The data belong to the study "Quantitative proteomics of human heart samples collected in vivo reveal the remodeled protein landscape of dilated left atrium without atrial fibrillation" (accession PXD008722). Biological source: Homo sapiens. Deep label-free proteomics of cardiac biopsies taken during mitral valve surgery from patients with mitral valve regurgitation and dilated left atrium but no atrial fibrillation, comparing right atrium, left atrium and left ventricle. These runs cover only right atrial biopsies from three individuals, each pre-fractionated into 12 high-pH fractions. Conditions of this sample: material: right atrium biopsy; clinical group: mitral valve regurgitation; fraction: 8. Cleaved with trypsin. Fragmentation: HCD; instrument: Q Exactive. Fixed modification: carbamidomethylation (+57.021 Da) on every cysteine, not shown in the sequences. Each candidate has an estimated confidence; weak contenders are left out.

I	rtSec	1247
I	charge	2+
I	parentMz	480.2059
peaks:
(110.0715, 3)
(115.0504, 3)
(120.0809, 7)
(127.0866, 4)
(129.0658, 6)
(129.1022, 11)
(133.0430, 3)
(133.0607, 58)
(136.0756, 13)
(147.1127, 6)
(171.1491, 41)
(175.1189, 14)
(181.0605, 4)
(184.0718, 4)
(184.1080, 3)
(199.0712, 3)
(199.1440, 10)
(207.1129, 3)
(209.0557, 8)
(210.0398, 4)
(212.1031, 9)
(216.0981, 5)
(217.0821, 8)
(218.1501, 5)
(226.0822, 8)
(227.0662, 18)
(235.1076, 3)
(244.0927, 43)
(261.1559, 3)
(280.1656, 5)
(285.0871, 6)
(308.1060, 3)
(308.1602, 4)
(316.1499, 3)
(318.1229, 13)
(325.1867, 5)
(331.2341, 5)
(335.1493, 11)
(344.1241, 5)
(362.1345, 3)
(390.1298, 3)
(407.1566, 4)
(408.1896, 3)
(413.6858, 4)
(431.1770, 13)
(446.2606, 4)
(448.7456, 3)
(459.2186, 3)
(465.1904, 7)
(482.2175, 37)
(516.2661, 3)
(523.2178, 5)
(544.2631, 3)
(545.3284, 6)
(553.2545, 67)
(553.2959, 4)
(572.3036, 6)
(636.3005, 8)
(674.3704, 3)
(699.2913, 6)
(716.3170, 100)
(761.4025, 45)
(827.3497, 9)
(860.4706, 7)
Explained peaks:
- imm. F, 120.0809
- imm. C(cam), 133.0430
- imm. Y, 136.0756
- y(1), 175.1189
- int. YA-CO, 207.1129
- a(2), 216.0981
- b(2)-H2O, 226.0822
- b(2)-NH3, 227.0662
- int. YA, 235.1076
- b(2), 244.0927
- int. FC, 308.1060
- y(2)-NH3, 318.1229
- y(2), 335.1493
- b(3)-NH3, 390.1298
- b(3), 407.1566
- y(3)-NH3, 465.1904
- y(3), 482.2175
- y(4), 553.2545
- y(5)-NH3, 699.2913
- y(5), 716.3170
- y(6)-NH3, 827.3497
Peptide candidates: {"DQYAFCR": 0.99}
Modified residues: only the fixed ones; Chemical formula: C41H58N12O13S; Theoretical neutral mass: 958.3967 Da; Backbone bonds with an ion: 5 of 6; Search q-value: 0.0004; Protein match: Triadin (TRDN, Q13061); Residues: 265-271; Taxon: Homo sapiens; Measured neutral mass: 958.397 Da; Residues whose order the peaks leave open: D1-Q2